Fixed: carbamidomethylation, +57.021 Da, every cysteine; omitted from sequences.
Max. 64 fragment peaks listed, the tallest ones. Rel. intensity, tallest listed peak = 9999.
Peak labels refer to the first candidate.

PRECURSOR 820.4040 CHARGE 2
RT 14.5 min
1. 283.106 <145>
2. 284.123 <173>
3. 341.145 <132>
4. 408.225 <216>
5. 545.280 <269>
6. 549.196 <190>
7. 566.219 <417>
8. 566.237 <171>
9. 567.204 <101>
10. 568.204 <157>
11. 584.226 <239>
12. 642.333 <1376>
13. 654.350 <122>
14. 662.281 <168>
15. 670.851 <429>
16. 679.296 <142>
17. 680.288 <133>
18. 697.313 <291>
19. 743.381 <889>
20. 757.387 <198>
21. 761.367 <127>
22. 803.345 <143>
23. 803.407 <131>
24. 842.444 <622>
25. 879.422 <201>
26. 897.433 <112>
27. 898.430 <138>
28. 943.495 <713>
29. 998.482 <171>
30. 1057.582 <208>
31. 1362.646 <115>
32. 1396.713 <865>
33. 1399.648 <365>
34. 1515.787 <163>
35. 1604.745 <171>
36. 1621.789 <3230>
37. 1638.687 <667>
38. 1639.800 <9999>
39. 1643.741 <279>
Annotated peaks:
ion	m/z
y4	408.225
y5	545.280
y6	642.333
y7	743.381
y8	842.444
y9	943.495
y14	1396.713
b6	584.226
b7	697.313
b9	897.433
b10	998.482
b3-H2O	283.106
b6-H2O	566.219
b6-NH3	567.204
b7-H2O	679.296
b7-NH3	680.288
b9-H2O	879.422
b13-NH3	1362.646
precursor	1639.800
int. PGE	284.123
int. GPGE	341.145
Peptide call: ENGPGEITVTPHFGGK (prob. 0.99)
Mods: none | Chemical formula: C72H110N20O24 | Calculated mass: 1638.8002 Da | Error: -4.1 ppm | Explained intensity: 71% | Measured neutral mass: 1638.793 Da

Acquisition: Taxon: Akkermansia muciniphila ATCC BAA-835. Sample conditions: strain: ATCC BAA-835; treatment: monoculture; medium: BHI base medium; material: cell pellet; time: 24 h. Digestion of the proteins employed trypsin. Spectrometer: timsTOF Pro.